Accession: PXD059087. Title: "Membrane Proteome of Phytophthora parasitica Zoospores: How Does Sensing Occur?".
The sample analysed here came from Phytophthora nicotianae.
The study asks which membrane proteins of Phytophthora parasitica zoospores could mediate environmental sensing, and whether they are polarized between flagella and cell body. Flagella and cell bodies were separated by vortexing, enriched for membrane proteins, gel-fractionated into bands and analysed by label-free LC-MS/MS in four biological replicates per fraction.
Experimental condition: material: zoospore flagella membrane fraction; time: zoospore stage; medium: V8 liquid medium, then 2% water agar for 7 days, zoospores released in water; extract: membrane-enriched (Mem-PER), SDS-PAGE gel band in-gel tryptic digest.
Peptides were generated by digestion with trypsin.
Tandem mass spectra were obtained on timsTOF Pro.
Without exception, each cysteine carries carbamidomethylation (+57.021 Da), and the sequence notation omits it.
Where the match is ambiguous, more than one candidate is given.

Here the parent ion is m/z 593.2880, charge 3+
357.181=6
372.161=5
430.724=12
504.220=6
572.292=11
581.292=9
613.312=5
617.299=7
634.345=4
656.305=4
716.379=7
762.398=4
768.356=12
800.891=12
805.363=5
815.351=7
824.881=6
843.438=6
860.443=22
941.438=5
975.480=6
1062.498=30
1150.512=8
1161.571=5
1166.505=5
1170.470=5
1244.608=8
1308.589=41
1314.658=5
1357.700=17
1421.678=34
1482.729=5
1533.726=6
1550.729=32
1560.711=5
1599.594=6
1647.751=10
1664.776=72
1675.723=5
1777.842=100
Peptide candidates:
1. LNELM[Oxidation]VSDPEKEETK (confidence 99%)
Modifications: oxidation on M5; Formula: C74H124N18O30S; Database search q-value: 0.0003; Order not fixed by the main ion series: P9-E10, K11-K15
Matched peaks: b(3) (357.181), y(7)(2+) (430.724), y(10)-H2O(2+) (572.292), y(10)(2+) (581.292), b(5) (617.299), y(5) (634.345), b(6) (716.379), y(7) (860.443), y(8) (975.480), y(9) (1062.498), y(10) (1161.571), y(11)-CH4SO (1244.608), y(11) (1308.589), y(12)-CH4SO (1357.700), y(12) (1421.678), y(13)-NH3 (1533.726), y(13) (1550.729), y(14)-NH3 (1647.751), y(14) (1664.776)